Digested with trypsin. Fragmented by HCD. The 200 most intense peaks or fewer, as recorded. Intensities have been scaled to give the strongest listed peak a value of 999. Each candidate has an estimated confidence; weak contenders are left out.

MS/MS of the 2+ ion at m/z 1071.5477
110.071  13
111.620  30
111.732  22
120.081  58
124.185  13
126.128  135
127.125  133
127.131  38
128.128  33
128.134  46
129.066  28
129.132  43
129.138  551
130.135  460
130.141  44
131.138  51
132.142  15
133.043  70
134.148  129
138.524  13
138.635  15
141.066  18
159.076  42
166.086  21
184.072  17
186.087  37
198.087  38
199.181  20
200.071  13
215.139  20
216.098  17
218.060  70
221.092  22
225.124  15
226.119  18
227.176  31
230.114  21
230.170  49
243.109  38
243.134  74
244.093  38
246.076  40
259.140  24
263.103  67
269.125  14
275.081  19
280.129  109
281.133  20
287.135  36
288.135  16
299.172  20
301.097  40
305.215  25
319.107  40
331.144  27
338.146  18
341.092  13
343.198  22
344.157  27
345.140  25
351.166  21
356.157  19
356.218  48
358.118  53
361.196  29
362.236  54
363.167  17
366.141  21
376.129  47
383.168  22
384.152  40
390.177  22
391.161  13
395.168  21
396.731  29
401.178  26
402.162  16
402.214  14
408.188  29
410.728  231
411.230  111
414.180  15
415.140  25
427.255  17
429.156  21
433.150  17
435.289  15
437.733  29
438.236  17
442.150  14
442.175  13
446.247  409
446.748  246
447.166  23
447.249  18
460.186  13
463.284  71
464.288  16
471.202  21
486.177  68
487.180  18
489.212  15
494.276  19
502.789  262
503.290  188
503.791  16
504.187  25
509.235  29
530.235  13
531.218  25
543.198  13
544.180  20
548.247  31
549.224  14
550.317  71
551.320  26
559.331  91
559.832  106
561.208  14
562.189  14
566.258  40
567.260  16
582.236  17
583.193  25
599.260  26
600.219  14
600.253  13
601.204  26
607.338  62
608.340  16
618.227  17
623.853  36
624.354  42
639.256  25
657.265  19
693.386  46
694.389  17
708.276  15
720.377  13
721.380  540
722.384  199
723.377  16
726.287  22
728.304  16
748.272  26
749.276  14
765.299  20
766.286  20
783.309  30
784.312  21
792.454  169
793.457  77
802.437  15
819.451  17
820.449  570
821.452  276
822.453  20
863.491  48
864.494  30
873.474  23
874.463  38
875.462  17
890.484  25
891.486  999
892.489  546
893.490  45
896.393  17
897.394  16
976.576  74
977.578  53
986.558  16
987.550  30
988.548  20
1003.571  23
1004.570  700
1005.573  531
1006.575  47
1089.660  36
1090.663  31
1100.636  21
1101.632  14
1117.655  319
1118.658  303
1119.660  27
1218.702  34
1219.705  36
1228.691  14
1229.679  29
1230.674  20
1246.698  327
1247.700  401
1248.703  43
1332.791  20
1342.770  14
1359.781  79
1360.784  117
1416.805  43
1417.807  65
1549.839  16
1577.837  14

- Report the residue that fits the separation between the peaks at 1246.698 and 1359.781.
  Delta = 113.083; match: leucine or isoleucine (L/I) (residue mass 113.084).

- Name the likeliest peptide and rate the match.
  (tmtpro)-GTSGNVALLELGC(cam)GTGANF
Est. probability: 99%
Other candidates: none

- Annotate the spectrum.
  immonium F (120.081); reporter ion (126.128); reporter ion (127.125); reporter ion (127.131); reporter ion (128.128); reporter ion (128.134); internal GA (129.066); reporter ion (129.132); reporter ion (129.138); reporter ion (130.135); reporter ion (130.141); reporter ion (131.138); reporter ion (132.142); immonium C(cam) (133.043); reporter ion (134.148); internal GT-H2O (141.066); internal GT (159.076); y1 (166.086); internal AN (186.087); internal GTG-H2O (198.087); internal LL-CO (199.181); internal LE-CO (215.139); internal GTG (216.098); internal GC(cam) (218.060); internal LE-H2O (225.124); internal LL (227.176); internal TGA (230.114); internal GAN (243.109); internal LE (243.134); y2-NH3 (263.103); internal GC(cam)G (275.081); y2 (280.129); y2 isotope (281.133); internal GTGA (287.135); internal GTGA isotope (288.135); internal C(cam)GT-H2O (301.097); cleaved tag (305.215); internal C(cam)GT (319.107); internal LGC(cam) (331.144); internal TGAN (344.157); y3 (351.166); internal LLE (356.218); b1 (362.236); internal GC(cam)GT (376.129); y4-H2O (390.177); y4-NH3 (391.161); y4 (408.188); internal ALLE (427.255); a2 (435.289); internal ELGC(cam) (460.186); b2 (463.284); b2 isotope (464.288); y5 (509.235); y6-H2O (548.247); b3 (550.317); b3 isotope (551.320); y6 (566.258); y6 isotope (567.260); b4 (607.338); b4 isotope (608.340); a5 (693.386); a5 isotope (694.389); y7-H2O (708.276); b5 (721.380); b5 isotope (722.384); y7 (726.287); y8-H2O (765.299); y8-NH3 (766.286); y8 (783.309); y8 isotope (784.312); a6 (792.454); a6 isotope (793.457); b6-H2O (802.437); b6 (820.449); b6 isotope (821.452); b6 2nd isotope (822.453); a7 (863.491); a7 isotope (864.494); b7-H2O (873.474); b7-NH3 (874.463); b7-NH3 isotope (875.462); b7 (891.486); b7 isotope (892.489); b7 2nd isotope (893.490); y9 (896.393); y9 isotope (897.394); a8 (976.576); a8 isotope (977.578); b8-H2O (986.558); b8-NH3 (987.550); b8-NH3 isotope (988.548); b8 (1004.570); b8 isotope (1005.573); b8 2nd isotope (1006.575); a9 (1089.660); a9 isotope (1090.663); b9-NH3 (1100.636); b9-NH3 isotope (1101.632); b9 (1117.655); b9 isotope (1118.658); b9 2nd isotope (1119.660); a10 (1218.702); a10 isotope (1219.705); b10-H2O (1228.691); b10-NH3 (1229.679); b10-NH3 isotope (1230.674); b10 (1246.698); b10 isotope (1247.700); b10 2nd isotope (1248.703); b11 (1359.781); b11 isotope (1360.784); b12 (1416.805); b12 isotope (1417.807)

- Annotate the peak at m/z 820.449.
  The annotation at m/z 820.449 is b6, which stands for the first 6 residues (GTSGNV), charge 1+.

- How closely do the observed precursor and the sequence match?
  Theoretical m/z = 1071.5447, thus error = +2.8 ppm.